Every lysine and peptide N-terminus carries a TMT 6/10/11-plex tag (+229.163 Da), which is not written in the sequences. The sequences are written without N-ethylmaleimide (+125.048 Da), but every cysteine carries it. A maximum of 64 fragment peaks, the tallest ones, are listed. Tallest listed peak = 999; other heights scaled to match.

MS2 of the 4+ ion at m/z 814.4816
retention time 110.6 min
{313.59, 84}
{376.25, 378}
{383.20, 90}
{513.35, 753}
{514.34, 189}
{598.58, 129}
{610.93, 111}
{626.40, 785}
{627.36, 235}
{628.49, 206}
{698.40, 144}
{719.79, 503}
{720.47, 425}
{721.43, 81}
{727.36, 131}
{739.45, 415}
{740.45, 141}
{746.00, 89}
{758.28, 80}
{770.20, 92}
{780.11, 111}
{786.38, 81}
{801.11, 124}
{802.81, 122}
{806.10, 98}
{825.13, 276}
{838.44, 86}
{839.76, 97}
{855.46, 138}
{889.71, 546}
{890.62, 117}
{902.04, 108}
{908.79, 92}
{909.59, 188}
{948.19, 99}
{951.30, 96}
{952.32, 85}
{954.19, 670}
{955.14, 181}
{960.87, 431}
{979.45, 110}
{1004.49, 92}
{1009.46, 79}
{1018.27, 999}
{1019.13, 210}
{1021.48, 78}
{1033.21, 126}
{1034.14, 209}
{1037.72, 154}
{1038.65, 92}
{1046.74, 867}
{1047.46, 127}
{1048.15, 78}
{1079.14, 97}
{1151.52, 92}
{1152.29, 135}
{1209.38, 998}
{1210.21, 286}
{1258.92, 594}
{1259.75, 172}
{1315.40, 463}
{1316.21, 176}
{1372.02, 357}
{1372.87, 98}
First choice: GIEVVQLNLSRPIEEQGPLDVIIHK (high)
Theoretical neutral mass: 3253.8804 Da; Precursor mass error: +5.2 ppm; Backbone bonds with an ion: 13 of 24; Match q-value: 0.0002; Protein match: Inositol-tetrakisphosphate 1-kinase (Itpk1, Q8BYN3); Protein's organism: Mus musculus; Measured neutral mass: 3253.897 Da
Annotation:
376.25,y1
513.35,y2
626.40,y3
739.45,y4
610.93,y9++
801.11,y19+++
727.36,b5
855.46,b6
825.13,b13++
889.71,b14++
954.19,b15++
1018.27,b16++
1046.74,b17++
1151.52,b19++
1209.38,b20++
1258.92,b21++
1315.40,b22++
1372.02,b23++
960.87,b24+++
1021.48,y16-H2O++
1037.72,b17-H2O++
838.44,b6-NH3 or y5
514.34,y2 iso1
627.36,y3 iso1
740.45,y4 iso1

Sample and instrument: organism=Mus musculus. Digestion of the proteins employed trypsin. Data were collected with CID fragmentation on LTQ Orbitrap Velos. Expect fragment mass errors of up to 0.5 m/z.